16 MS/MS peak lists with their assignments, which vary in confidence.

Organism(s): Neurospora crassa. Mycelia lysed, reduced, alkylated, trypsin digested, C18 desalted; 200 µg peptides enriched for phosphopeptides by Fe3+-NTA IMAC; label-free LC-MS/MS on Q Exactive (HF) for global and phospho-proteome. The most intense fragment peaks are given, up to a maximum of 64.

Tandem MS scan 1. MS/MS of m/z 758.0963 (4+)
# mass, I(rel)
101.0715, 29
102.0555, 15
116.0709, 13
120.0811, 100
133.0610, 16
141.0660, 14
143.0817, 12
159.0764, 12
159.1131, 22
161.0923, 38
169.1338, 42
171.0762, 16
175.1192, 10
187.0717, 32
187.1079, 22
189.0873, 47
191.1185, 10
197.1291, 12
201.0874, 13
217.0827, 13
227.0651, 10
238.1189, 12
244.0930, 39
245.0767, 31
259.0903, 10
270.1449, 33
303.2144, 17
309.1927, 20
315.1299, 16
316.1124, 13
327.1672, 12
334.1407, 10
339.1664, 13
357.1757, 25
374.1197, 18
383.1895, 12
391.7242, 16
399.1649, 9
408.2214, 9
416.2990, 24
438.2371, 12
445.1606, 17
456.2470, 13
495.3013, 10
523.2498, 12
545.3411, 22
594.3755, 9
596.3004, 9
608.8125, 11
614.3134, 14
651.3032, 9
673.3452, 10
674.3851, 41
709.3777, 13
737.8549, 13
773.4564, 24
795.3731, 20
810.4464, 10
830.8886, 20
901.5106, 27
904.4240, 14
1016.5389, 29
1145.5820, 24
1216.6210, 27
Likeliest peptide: TSVSVGT(ph)PVADQFADEEAEDQVEELRK
Conf.: fair
Also possible: TSVS(ph)VGTPVADQFADEEAEDQVEELRK [speculative]
Matched peaks (best match): 101.07 (imm(Q)), 102.06 (imm(E)), 120.08 (imm(F)), 159.08 (int(AD-CO)), 159.11 (int(SV-CO)), 161.09 (a2), 169.13 (int(PV-CO)), 171.08 (b2-H2O), 187.07 (int(AD)), 187.11 (int(SV)), 189.09 (b2), 197.13 (int(PV)), 201.09 (int(EA)), 217.08 (int(DE-CO)), 227.07 (int(DE-H2O)), 244.09 (int(DQ)), 245.08 (int(DE)), 259.09 (int(EE)), 270.14 (b3-H2O), 303.21 (y2), 315.13 (int(ADQ)), 316.11 (int(ADE)), 334.14 (int(FAD)), 357.18 (b4-H2O), 374.12 (int(DEE)), 383.19 (int(PVAD)), 416.30 (y3), 445.16 (int(ADEE)), 456.25 (b5-H2O), 545.34 (y4), 608.81 (y10++), 614.31 (b7-H3PO4), 674.39 (y5), 737.85 (y12++), 773.46 (y6), 795.37 (y13++), 830.89 (y14++), 901.51 (y7), 904.42 (y15++), 1016.54 (y8), 1145.58 (y9), 1216.62 (y10)

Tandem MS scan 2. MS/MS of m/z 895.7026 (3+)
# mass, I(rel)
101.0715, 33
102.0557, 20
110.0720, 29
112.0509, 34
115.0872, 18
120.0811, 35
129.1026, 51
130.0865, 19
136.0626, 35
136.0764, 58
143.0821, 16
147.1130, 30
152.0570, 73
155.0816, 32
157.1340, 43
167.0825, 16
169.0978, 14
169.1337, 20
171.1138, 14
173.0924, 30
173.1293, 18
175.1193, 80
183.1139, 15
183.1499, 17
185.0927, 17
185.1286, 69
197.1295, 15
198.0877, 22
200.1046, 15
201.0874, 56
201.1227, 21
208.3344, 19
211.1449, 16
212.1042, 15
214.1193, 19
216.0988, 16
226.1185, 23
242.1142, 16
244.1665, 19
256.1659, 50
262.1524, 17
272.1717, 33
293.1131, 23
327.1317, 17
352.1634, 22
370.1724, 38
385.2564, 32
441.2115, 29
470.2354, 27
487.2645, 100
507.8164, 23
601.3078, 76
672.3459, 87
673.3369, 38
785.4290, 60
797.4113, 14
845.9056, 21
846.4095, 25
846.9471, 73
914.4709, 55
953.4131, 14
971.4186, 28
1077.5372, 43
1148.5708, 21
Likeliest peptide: not identified

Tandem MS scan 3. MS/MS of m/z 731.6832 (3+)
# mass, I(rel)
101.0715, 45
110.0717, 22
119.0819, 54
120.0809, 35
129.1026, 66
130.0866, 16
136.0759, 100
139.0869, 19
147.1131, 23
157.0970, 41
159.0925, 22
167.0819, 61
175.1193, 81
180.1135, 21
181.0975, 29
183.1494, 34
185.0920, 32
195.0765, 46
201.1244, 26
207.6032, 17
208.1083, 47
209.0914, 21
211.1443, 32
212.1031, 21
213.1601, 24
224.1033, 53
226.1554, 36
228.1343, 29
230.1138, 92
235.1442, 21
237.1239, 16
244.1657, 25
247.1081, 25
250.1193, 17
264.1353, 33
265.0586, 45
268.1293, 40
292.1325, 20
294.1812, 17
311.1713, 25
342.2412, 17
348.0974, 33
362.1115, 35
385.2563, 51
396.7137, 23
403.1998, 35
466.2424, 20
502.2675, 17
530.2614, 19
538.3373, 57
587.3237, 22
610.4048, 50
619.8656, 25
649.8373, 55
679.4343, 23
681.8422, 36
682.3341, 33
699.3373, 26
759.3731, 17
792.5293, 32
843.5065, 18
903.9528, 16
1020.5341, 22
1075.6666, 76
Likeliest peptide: S(ph)PTYVTQYPSVLS(ph)PKPLR
Conf.: good
Also possible: SPT(ph)YVTQYPSVLS(ph)PKPLR [speculative]
Matched peaks (best match): 101.07 (imm(Q)), 136.08 (imm(Y)), 167.08 (b2-H3PO4), 175.12 (y1), 265.06 (b2), 268.13 (b3-H3PO4), 348.10 (b3-H2O), 385.26 (y3), 530.26 (b5-H3PO4), 538.34 (y10-H3PO4++), 587.32 (y10++), 610.40 (y5), 619.87 (y11-H3PO4++), 759.37 (b7-H3PO4), 1075.67 (y10-H3PO4)

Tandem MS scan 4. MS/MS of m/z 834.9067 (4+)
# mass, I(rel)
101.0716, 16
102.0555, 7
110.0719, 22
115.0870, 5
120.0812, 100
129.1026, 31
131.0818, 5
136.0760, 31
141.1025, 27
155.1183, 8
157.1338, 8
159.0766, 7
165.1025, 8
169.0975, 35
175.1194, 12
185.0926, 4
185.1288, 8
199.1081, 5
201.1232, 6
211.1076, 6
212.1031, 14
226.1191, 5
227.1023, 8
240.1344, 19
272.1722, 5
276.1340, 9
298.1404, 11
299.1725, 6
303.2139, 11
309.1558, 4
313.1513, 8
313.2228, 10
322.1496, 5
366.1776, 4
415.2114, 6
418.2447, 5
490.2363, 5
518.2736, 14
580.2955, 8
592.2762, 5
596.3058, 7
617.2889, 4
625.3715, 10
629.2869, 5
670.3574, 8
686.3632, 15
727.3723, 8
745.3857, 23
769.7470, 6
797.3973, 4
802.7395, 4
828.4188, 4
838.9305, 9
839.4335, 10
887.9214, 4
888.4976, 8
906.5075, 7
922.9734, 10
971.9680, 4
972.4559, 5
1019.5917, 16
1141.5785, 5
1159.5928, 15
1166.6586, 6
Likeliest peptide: unidentified

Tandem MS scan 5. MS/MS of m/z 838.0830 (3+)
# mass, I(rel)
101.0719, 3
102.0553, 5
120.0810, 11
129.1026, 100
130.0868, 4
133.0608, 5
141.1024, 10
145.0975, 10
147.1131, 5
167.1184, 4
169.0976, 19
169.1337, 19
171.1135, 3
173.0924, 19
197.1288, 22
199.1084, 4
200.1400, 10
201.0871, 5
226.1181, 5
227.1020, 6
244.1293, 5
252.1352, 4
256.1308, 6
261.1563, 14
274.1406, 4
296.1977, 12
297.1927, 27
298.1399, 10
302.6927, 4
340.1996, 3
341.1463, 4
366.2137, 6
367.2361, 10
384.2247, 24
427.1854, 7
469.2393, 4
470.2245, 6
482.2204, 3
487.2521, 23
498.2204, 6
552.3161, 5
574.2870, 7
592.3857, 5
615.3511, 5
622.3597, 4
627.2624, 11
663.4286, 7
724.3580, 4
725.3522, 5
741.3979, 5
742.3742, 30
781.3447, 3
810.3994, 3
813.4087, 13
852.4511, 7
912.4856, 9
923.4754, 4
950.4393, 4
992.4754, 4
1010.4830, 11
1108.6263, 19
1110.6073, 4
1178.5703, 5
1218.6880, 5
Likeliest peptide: KTAT(ph)PAEEAEPAKPVVAPASPENK
Conf.: good
Also possible: KT(ph)ATPAEEAEPAKPVVAPASPENK [speculative]
Matched peaks (best match): 102.06 (imm(E)), 129.10 (y1-H2O), 130.09 (y1-NH3), 147.11 (y1), 244.13 (y4++), 256.13 (int(PAS)), 261.16 (y2), 296.20 (int(PVV)), 297.19 (int(PAK)), 298.14 (int(PAE)), 341.15 (int(PEN)), 367.24 (int(PVVA)), 384.22 (b4-H3PO4), 427.19 (int(PAEE)), 469.24 (y4-H2O), 470.22 (y4-NH3), 482.22 (int(PASPE)), 487.25 (y4), 498.22 (int(PAEEA)), 552.32 (b6-H3PO4), 574.29 (y5), 592.39 (int(PAKPVV)), 627.26 (int(PAEEAE)), 724.36 (y7-H2O), 725.35 (y7-NH3), 742.37 (y7), 810.40 (b8-H3PO4), 813.41 (y8), 912.49 (y9), 923.48 (y18-NH3++), 1010.48 (b10-H3PO4), 1178.57 (b12-H3PO4), 1218.69 (y12-H2O)

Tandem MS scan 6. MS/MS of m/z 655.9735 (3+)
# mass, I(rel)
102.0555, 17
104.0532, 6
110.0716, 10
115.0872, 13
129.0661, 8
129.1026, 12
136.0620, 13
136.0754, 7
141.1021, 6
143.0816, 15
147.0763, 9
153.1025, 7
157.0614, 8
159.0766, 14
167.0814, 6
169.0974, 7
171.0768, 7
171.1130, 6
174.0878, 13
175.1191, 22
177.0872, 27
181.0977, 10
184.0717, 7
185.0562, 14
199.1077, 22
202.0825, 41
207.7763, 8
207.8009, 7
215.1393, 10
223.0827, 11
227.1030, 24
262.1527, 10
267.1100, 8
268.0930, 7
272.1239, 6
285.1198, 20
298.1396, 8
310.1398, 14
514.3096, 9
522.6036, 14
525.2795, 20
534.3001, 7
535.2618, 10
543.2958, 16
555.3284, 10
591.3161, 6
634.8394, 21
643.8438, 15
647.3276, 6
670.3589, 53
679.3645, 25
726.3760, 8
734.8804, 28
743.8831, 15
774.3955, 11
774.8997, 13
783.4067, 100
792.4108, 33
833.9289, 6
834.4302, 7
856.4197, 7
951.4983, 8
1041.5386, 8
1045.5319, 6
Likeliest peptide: no peptide assigned

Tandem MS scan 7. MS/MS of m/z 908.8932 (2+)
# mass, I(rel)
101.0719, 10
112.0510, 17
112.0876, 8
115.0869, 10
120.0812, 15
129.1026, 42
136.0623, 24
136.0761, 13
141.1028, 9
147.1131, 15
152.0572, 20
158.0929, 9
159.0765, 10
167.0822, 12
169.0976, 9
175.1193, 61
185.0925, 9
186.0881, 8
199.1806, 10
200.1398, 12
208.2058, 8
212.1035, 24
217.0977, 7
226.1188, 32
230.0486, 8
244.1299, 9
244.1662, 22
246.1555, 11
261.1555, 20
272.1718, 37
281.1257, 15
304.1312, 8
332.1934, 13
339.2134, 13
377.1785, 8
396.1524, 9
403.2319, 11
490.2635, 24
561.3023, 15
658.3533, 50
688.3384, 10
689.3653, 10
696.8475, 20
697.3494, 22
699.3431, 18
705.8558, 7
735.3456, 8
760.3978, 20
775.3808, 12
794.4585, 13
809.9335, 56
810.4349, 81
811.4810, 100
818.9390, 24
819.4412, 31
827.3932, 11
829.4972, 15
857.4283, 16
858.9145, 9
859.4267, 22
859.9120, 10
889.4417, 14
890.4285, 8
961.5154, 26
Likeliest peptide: FSSPNS(ph)DLEAQASAANK
Conf.: tentative
Also possible: FSS(ph)PNSDLEAQASAANK [speculative]; FS(ph)SPNSDLEAQASAANK [speculative]
Matched peaks (best match): 101.07 (imm(Q)), 120.08 (imm(F)), 129.10 (y1-H2O), 147.11 (y1), 217.10 (b2-H2O), 244.13 (y2-NH3), 261.16 (y2), 304.13 (b3-H2O), 332.19 (y3), 403.23 (y4), 490.26 (y5), 561.30 (y6), 689.37 (y7), 699.34 (y14-H3PO4++), 760.40 (y8), 859.91 (p-H3PO4++), 889.44 (y9)

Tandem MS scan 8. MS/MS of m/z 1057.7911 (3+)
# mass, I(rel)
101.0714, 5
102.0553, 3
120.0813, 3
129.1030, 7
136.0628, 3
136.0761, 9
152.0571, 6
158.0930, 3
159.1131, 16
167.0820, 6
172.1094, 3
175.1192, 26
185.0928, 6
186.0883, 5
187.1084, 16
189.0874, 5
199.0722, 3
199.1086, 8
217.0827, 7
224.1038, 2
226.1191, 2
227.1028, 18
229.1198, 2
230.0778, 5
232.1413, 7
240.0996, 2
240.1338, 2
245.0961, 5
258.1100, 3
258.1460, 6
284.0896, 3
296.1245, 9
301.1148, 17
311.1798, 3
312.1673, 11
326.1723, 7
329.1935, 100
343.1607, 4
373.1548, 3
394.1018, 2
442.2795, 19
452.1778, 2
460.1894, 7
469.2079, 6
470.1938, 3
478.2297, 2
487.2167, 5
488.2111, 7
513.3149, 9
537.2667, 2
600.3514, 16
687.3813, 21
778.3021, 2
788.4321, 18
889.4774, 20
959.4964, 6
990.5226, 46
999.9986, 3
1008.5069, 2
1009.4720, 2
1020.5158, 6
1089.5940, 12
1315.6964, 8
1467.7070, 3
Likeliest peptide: unknown

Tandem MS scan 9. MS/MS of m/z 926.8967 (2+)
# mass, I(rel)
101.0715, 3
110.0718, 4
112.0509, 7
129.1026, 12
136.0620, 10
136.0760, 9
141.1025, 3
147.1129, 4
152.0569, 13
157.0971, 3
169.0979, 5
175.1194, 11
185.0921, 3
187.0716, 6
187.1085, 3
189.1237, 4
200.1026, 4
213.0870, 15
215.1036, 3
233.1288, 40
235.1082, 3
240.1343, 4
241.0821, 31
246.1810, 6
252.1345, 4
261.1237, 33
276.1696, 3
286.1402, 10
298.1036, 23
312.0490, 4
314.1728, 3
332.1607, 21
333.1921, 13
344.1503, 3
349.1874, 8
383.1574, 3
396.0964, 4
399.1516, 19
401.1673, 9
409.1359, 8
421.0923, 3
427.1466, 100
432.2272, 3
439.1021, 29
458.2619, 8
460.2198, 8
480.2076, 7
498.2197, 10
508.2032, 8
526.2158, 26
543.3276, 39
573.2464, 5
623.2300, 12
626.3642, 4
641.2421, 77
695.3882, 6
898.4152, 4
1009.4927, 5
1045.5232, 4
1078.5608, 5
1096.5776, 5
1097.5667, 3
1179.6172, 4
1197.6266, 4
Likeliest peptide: PYAQT(ph)GVSGTST(ph)PIGTR
Conf.: tentative
Also possible: PYAQTGVS(ph)GTST(ph)PIGTR [speculative]; PYAQT(ph)GVS(ph)GTSTPIGTR [speculative]
Matched peaks (best match): 101.07 (imm(Q)), 136.08 (imm(Y)), 175.12 (y1), 233.13 (a2), 261.12 (b2), 276.17 (y2), 332.16 (b3), 333.19 (y3), 432.23 (a4), 460.22 (b4), 543.33 (y5), 623.23 (b5-H2O), 626.36 (y6-H3PO4), 641.24 (b5)

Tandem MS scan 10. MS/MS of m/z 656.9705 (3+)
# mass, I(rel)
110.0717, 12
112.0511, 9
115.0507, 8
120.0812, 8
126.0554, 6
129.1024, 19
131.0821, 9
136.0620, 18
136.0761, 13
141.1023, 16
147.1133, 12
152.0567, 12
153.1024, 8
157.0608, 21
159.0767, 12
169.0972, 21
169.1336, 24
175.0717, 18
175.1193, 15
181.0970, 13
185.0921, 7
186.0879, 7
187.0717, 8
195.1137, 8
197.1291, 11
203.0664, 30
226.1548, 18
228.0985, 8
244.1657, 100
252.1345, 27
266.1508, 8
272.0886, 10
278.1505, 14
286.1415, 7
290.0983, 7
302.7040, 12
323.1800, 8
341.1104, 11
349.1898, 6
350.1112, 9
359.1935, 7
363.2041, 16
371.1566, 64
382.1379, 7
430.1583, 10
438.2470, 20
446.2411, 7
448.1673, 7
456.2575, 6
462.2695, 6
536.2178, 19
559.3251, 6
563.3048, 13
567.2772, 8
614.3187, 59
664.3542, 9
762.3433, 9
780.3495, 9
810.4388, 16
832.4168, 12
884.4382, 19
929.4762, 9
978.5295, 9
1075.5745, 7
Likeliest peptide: SDSSAPAT(ph)PPPAPVPSADPK
Conf.: good
Also possible: none close
Matched peaks: 129.10 (y1-H2O), 147.11 (y1), 175.07 (a2), 203.07 (b2), 226.15 (y2-H2O), 244.17 (y2), 266.15 (int(PPA)), 272.09 (b3-H2O), 290.10 (b3), 350.11 (int(PAT(ph))), 359.19 (y3), 363.20 (int(PPPA)), 371.16 (int(PSAD)), 430.16 (b5-H2O), 448.17 (b5), 462.27 (int(PPAPV)), 559.33 (int(PPPAPV)), 567.28 (int(PVPSAD)), 614.32 (y6), 810.44 (y8), 978.53 (y10), 1075.57 (y11)

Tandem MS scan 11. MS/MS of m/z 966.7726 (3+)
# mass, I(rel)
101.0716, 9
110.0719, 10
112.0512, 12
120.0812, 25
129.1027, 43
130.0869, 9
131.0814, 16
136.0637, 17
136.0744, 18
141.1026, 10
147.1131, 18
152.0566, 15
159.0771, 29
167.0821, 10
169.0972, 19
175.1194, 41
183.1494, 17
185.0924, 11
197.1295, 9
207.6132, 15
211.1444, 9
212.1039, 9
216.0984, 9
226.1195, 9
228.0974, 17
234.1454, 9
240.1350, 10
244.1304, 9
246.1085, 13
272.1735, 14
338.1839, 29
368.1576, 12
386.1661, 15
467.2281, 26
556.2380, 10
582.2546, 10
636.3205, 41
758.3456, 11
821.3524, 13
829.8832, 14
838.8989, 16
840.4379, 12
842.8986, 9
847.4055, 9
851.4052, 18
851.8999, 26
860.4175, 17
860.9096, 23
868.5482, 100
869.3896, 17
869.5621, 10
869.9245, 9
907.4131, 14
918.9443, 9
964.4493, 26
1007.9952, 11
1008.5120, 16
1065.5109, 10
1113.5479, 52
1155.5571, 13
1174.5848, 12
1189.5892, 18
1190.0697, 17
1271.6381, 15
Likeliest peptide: none found

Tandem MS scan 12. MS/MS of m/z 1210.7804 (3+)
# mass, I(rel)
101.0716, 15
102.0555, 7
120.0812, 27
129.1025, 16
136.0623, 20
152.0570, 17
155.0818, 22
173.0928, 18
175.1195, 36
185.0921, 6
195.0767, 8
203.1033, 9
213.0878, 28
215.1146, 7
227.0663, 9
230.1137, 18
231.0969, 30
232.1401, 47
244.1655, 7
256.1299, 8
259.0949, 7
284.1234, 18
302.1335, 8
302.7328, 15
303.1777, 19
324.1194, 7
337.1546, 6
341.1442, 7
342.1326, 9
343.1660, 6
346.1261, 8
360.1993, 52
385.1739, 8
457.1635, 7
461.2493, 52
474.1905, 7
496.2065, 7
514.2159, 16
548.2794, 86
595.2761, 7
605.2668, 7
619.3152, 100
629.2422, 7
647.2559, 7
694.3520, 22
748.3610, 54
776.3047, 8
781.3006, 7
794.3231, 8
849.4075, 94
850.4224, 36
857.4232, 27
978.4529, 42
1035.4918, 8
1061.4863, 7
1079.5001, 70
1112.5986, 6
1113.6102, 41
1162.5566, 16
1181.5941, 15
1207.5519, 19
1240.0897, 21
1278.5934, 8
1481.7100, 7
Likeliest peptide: unknown

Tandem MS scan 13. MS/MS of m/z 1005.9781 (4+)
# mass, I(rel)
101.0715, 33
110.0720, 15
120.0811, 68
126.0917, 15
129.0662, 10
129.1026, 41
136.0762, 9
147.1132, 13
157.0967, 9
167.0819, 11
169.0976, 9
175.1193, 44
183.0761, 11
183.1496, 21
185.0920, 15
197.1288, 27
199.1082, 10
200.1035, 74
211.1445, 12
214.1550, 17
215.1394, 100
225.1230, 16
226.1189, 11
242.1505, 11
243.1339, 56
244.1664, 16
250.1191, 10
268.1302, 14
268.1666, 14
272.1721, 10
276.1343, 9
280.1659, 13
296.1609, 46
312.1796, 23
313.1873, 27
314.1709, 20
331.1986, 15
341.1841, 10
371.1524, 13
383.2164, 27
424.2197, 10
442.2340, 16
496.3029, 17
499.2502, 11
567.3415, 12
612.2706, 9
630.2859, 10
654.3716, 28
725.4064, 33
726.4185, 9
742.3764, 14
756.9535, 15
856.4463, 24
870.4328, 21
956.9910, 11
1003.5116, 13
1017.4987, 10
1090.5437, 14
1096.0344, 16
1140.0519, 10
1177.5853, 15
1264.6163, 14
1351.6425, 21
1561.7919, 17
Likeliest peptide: no reliable match

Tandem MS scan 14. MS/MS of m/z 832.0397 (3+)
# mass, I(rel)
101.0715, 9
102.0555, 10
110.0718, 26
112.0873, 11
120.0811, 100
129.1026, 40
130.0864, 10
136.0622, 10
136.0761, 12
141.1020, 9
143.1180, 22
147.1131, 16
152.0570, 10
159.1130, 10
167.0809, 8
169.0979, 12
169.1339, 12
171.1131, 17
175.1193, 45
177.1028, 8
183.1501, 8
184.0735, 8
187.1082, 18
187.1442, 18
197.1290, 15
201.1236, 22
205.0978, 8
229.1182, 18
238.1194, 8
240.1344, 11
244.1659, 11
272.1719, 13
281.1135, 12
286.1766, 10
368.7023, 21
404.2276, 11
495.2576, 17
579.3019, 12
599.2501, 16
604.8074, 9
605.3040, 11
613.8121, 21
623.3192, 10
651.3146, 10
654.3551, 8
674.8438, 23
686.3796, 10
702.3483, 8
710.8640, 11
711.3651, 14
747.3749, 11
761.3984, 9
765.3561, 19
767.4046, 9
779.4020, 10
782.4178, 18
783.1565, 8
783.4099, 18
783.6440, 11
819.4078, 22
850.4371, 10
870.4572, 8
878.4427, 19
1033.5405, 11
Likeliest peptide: no reliable match

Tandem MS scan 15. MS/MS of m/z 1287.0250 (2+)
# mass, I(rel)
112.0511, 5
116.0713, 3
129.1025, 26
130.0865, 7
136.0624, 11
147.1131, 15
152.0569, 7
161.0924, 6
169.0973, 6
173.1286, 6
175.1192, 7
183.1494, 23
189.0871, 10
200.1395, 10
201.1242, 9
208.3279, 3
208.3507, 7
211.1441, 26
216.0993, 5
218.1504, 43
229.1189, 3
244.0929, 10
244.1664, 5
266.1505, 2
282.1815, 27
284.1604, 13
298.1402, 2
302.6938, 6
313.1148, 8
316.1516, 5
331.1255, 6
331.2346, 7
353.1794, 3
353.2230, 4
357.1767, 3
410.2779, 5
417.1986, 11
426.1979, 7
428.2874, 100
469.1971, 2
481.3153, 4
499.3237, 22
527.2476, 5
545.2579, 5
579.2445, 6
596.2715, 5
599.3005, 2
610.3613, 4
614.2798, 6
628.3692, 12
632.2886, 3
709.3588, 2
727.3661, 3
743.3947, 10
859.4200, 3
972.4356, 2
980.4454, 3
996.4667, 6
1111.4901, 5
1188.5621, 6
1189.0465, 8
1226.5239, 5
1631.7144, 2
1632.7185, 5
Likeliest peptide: no peptide assigned

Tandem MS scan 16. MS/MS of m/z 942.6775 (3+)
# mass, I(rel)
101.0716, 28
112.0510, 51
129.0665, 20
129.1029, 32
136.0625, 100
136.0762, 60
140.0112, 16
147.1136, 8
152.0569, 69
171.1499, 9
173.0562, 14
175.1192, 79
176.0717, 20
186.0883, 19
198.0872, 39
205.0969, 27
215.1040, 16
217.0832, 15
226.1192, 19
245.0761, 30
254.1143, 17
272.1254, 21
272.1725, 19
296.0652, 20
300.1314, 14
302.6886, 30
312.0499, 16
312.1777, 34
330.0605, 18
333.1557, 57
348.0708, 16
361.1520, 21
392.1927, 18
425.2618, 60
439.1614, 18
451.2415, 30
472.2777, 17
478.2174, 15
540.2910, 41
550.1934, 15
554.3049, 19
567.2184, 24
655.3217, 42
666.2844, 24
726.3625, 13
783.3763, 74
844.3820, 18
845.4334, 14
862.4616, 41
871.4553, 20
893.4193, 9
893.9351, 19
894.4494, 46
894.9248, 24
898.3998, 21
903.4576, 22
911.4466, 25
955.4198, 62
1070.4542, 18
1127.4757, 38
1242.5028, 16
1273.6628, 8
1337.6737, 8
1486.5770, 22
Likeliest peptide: unidentified